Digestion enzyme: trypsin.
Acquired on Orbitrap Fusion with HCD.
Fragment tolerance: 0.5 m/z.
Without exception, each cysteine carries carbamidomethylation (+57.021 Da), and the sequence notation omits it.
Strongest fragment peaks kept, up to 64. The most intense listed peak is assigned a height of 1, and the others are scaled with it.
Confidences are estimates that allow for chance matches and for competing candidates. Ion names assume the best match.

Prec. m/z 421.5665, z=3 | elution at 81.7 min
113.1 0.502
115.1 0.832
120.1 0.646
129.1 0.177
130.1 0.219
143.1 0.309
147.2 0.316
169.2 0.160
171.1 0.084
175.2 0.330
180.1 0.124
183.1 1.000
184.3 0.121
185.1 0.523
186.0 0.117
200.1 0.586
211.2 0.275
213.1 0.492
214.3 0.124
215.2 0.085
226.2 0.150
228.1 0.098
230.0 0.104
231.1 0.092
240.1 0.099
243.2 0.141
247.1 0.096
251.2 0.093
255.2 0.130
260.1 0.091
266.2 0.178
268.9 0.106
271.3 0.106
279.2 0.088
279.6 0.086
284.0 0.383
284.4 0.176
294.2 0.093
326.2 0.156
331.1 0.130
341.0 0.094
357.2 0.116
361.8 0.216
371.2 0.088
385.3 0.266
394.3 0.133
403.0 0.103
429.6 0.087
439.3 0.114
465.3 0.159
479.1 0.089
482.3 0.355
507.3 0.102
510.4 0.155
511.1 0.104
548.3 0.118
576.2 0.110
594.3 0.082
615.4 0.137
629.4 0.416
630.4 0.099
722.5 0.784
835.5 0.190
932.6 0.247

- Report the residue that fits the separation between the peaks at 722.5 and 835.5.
  Gap 113.0: leucine or isoleucine (L/I), residue mass 113.1.

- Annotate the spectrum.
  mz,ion
115.1,a2
129.1,y1-H2O
130.1,y1-NH3
143.1,b2
147.2,y1
200.1,b3
271.3,b6++
284.0,y2
331.1,b4
361.8,y6++
510.4,y4
722.5,y6
835.5,y7
932.6,y8

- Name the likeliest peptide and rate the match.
    AAGMPLPDLLHK (very high, 99%)

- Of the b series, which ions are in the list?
  b2, b3, b4 and b6.

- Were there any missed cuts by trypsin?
  No missed sites.

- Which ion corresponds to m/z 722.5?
  Ion: y6. m/z: 722.5. Corresponds to the last 6 residues (PDLLHK), charge 1+.

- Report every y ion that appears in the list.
  y1, y2, y4, y6, y7 and y8.